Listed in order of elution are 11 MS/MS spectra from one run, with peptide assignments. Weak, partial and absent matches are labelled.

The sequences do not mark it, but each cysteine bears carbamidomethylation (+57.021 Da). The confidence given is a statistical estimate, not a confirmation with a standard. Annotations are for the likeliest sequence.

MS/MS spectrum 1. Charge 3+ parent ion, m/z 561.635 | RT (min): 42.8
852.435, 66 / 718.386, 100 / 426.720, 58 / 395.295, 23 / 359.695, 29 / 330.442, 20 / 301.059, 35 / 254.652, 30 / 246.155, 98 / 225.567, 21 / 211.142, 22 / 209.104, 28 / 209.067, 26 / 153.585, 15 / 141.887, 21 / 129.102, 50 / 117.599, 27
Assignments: 718.386 y(6); 246.155 y(2); 852.435 b(8); 426.720 b(8)++; 254.652 b(4)++; 359.695 y(6)++; 211.142 internal LP
ID: IRHTASGELPLFDAR
Estimated confidence: 90%
Chemical formula: C74H119N23O22 | Backbone bonds with an ion: 4 of 14 | Neutral mass: 1681.883 Da

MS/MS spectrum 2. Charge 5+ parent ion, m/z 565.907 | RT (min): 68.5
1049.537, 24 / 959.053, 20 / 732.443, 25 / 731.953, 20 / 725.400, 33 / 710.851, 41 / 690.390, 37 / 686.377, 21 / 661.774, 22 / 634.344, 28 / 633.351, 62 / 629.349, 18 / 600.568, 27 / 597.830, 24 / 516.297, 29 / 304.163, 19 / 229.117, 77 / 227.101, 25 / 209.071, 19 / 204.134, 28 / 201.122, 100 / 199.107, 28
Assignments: 201.122 a(2); 229.117 b(2); 204.134 y(2); 686.377 y(13)++; 629.349 y(12)++
ID: VEVVPEGHMLLIHNIDRPGVIGM[Oxidation]VGK
Estimated confidence: 50%
Not ruled out: VEVVPEGHM[Oxidation]LLIHNIDRPGVIGMVGK - 10%; other - 40%
Neutral mass: 2824.499 Da

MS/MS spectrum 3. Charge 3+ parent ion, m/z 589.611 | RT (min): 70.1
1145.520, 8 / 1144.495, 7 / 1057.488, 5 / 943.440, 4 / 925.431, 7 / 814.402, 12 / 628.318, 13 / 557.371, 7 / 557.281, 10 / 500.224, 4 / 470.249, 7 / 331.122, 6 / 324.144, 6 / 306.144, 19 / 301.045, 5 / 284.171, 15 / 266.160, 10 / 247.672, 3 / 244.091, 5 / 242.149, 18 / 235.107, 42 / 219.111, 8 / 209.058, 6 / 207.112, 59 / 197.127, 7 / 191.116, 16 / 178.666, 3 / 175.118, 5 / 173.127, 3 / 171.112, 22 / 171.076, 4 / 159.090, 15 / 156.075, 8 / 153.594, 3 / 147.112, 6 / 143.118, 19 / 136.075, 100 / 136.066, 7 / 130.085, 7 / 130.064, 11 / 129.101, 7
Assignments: 136.075 Y immonium; 207.112 a(2); 235.107 b(2); 171.112 internal AV; 306.144 b(3); 143.118 internal AV-CO; 242.149 internal AAV; 191.116 internal AF-CO; 159.090 W immonium; 284.171 y(2); 628.318 y(5); 814.402 y(6); 557.281 y(4); 266.160 y(2)-H2O; 219.111 internal AF; 925.431 y(7)-NH3; 470.249 y(3); 130.085 y(1)-NH3; 129.101 y(1)-H2O; 324.144 internal WH; 147.112 y(1); 331.122 internal SDQ; 1057.488 y(8); 244.091 internal DQ
ID: YAAVAFSDQWASWHK
Estimated confidence: 99%
Chemical formula: C84H111N21O22 | Backbone bonds with an ion: 9 of 14 | Neutral mass: 1765.811 Da

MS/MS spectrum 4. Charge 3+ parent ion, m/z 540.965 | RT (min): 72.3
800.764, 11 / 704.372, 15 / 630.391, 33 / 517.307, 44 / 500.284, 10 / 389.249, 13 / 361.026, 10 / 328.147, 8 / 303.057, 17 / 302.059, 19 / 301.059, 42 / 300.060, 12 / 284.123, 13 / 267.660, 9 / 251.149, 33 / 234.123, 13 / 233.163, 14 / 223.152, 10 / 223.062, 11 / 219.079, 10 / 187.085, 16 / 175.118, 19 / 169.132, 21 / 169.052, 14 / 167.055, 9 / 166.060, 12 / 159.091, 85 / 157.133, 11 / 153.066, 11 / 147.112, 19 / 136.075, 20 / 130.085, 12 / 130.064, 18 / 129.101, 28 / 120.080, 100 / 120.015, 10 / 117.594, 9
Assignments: 159.091 W immonium; 517.307 y(4); 630.391 y(5); 251.149 b(2); 175.118 y(1); 704.372 b(7); 389.249 y(3); 284.123 internal PGE; 500.284 y(4)-NH3; 223.152 a(2)
ID: LHPGEVATWIQTIR
Estimated confidence: 90%
Chemical formula: C74H117N21O20 | Backbone bonds with an ion: 6 of 13 | Neutral mass: 1619.873 Da

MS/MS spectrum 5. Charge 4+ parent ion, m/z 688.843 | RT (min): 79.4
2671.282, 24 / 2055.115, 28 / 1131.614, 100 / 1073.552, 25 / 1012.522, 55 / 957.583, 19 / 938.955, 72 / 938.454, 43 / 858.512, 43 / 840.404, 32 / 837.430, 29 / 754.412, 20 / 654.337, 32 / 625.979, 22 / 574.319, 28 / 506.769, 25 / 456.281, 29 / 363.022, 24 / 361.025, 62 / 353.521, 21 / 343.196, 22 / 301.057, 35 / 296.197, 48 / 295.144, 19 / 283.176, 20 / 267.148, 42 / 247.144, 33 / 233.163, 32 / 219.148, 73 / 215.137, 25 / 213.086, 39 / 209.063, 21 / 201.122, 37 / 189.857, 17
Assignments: 938.955 y(16)++ 13C; 296.197 b(3)-H2O; 938.454 y(16)++; 201.122 b(2); 654.337 y(11)++; 840.404 b(15)++; 837.430 y(7); 1073.552 b(10); 625.979 y(16)+++; 343.196 y(3)-NH3
ID: VTLFFGPDPVDEQPHHVACVFNVK
Estimated confidence: 90%
Chemical formula: C127H186N32O35S | Backbone bonds with an ion: 6 of 23 | Neutral mass: 2751.343 Da

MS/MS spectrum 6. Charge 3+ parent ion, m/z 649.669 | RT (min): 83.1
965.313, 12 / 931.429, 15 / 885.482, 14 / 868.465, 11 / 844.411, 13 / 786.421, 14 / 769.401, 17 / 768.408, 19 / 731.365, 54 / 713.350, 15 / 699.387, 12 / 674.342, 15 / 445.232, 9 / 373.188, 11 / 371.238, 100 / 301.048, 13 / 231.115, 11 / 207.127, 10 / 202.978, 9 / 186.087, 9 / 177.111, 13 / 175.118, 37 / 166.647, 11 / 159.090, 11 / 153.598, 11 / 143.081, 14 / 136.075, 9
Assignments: 371.238 y(3); 731.365 y(7); 175.118 y(1); 768.408 b(7)-H2O; 674.342 y(6); 713.350 y(7)-H2O; 931.429 y(9)-H2O; 885.482 b(8); 786.421 b(7); 699.387 b(6); 868.465 b(8)-NH3; 373.188 internal PFQ
ID: VPFQNISVLSMGTSDPVR
Estimated confidence: 90%
Chemical formula: C85H139N23O27S | Backbone bonds with an ion: 7 of 17 | Neutral mass: 1945.985 Da

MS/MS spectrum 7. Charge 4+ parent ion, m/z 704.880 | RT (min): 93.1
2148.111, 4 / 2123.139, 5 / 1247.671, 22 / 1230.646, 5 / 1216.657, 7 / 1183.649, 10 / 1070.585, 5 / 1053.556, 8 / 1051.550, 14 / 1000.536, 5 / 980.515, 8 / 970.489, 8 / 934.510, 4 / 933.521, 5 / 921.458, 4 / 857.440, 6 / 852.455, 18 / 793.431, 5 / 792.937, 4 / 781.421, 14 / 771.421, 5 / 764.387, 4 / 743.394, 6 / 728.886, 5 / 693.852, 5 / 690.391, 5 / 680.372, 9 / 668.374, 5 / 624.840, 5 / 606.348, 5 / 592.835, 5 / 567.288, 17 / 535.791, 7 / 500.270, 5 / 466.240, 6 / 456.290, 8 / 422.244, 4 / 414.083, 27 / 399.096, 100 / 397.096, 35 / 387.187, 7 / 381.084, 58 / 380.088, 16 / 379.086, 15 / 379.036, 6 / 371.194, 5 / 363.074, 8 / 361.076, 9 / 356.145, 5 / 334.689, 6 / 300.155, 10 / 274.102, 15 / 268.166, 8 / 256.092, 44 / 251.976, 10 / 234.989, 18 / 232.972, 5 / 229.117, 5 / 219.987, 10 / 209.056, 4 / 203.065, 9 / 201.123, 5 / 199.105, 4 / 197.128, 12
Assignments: 256.092 b(3)-H2O; 1247.671 y(11); 852.455 y(7); 567.288 y(4); 274.102 b(3); 781.421 y(6); 1051.550 y(9); 300.155 internal ALD; 680.372 y(5); 203.065 b(2); 268.166 internal PVA; 980.515 y(8); 387.187 b(4); 466.240 y(3); 371.194 internal DLAA; 1000.536 y(19)-H2O++; 1230.646 y(11)-NH3; 728.886 b(15)++; 764.387 y(6)-NH3
ID: DSAIALDLAAHAGLHLPVAQATLTQYR
Estimated confidence: 90%
Chemical formula: C125H202N36O38 | Backbone bonds with an ion: 12 of 26 | Neutral mass: 2815.491 Da

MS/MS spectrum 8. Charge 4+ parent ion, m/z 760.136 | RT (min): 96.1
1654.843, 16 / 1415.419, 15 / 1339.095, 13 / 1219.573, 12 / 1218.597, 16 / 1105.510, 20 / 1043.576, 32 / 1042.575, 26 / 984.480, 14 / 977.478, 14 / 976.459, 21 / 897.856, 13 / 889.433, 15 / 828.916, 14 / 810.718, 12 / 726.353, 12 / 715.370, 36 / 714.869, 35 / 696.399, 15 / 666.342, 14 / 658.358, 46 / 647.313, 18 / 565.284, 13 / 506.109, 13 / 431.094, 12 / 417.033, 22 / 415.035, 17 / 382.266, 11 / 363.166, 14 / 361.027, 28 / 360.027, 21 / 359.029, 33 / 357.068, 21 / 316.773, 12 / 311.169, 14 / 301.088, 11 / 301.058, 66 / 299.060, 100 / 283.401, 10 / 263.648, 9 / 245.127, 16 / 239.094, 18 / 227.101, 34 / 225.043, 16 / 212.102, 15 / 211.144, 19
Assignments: 658.358 b(6); 715.370 y(12)++ 13C; 714.869 y(12)++; 227.101 b(2)-NH3; 976.459 y(8); 1105.510 y(9); 647.313 y(5); 1654.843 y(14); 1218.597 y(10); 889.433 y(7); 311.169 internal PVN; 666.342 y(11)++
ID: KDAPFVPVNCAAIPEPLLESELFGHMR
Estimated confidence: 90%
Chemical formula: C137H213N35O39S2 | Backbone bonds with an ion: 9 of 26 | Neutral mass: 3036.515 Da

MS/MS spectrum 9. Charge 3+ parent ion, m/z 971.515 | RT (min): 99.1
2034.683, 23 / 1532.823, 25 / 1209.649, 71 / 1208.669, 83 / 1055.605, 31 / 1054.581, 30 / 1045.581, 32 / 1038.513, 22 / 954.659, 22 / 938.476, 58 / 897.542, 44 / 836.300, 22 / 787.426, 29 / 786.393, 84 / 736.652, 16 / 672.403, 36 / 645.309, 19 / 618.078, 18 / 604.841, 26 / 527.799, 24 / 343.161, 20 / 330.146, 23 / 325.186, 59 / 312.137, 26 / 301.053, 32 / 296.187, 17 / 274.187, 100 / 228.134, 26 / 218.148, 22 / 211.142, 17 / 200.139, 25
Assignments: 274.187 y(2); 1208.669 y(12); 325.186 internal PLN; 938.476 b(8); 672.403 y(6); 1054.581 y(10); 787.426 y(7); 604.841 y(12)++; 312.137 internal PMT-H2O; 1532.823 y(15); 527.799 y(10)++; 330.146 internal PMT; 645.309 b(5)
ID: KQLDCPPVPMTLPLNPGPGIDAVLDVR
Estimated confidence: 90%
Chemical formula: C129H214N34O38S2 | Backbone bonds with an ion: 8 of 26 | Neutral mass: 2911.523 Da

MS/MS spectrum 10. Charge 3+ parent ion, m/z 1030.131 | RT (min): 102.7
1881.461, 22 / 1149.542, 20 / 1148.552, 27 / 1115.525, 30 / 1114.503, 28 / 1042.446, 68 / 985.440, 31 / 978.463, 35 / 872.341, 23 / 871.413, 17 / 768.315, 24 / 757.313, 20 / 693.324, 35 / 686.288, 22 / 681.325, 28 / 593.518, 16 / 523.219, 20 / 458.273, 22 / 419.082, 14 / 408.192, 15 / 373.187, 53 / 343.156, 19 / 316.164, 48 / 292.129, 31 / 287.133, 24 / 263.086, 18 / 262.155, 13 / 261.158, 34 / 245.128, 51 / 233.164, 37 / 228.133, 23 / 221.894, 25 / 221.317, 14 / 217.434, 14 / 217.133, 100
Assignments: 1042.446 y(9); 373.187 internal QPF; 316.164 internal PFA; 233.164 a(2); 261.158 b(2); 985.440 y(8); 681.325 b(5); 1114.503 b(9); 1148.552 y(11)-CH4SO; 287.133 internal TGQ; 228.133 internal GIG; 872.341 y(7); 686.288 y(5); 523.219 y(4); 757.313 y(6); 408.192 y(3)
ID: FLYQEFTGQMMGQPFAGIGIDAYDNM[Oxidation]K
Estimated confidence: 90%
Chemical formula: C139H202N32O42S3 | Backbone bonds with an ion: 10 of 26 | Neutral mass: 3087.371 Da

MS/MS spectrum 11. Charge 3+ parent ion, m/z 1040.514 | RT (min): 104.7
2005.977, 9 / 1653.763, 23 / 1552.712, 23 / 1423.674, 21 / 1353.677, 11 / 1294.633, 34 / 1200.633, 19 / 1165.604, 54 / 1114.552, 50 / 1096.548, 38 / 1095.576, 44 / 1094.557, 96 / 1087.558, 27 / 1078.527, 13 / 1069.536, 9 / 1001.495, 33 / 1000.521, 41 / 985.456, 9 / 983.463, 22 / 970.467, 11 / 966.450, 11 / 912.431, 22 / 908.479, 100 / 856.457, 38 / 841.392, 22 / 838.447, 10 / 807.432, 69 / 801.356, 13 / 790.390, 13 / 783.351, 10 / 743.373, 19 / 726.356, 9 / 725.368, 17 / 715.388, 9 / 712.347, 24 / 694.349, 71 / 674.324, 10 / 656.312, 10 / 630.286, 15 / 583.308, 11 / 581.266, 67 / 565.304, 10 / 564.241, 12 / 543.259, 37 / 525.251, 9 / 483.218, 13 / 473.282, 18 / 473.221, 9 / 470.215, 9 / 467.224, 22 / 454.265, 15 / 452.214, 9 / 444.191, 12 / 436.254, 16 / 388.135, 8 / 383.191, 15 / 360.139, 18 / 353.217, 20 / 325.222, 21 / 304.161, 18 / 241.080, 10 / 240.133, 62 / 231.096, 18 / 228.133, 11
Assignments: 908.479 y(7); 1094.557 y(8); 694.349 y(5); 807.432 y(6); 581.266 y(4); 240.133 internal PAA; 1165.604 y(9); 1114.552 b(12); 1096.548 b(12)-H2O; 543.259 internal PGTGMV; 1294.633 y(10); 712.347 y(11)++; 1552.712 y(12); 1653.763 y(13); 983.463 b(11)-H2O; 467.224 y(3); 1423.674 y(11); 353.217 internal IPAA; 1200.633 y(21)-H2O++; 360.139 internal TEE; 304.161 y(2); 231.096 internal TE; 454.265 internal PAAIT; 801.356 b(9); 564.241 y(4)-NH3; 444.191 internal PGTGM; 583.308 y(9)++; 228.133 internal IN; 1353.677 b(15); 783.351 b(9)-H2O; 2005.977 y(17); 473.221 internal ITEE; 388.135 internal EEE
ID: NGSPGTGMVSLIPAAITEEEAWTIINYER
Estimated confidence: 99%
Chemical formula: C137H215N35O46S | Backbone bonds with an ion: 15 of 28 | Neutral mass: 3118.520 Da

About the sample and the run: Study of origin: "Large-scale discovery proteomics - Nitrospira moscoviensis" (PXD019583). The sample is from Nitrospira moscoviensis. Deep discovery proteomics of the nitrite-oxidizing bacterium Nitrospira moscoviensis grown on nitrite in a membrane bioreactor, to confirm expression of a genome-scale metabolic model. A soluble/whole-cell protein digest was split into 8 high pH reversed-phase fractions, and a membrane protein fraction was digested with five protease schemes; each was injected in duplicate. The sample: run type: fraction series; strain: M-1; genome: NZ_CP011801.1; material: cells; medium: NOB mineral salts medium with nitrite; setting: membrane bioreactor, steady state; extract: soluble protein fraction, high pH reversed-phase fractionated; fraction: high pH fraction 7. Digestion of the proteins employed trypsin. What were the spectra measured on? Q Exactive.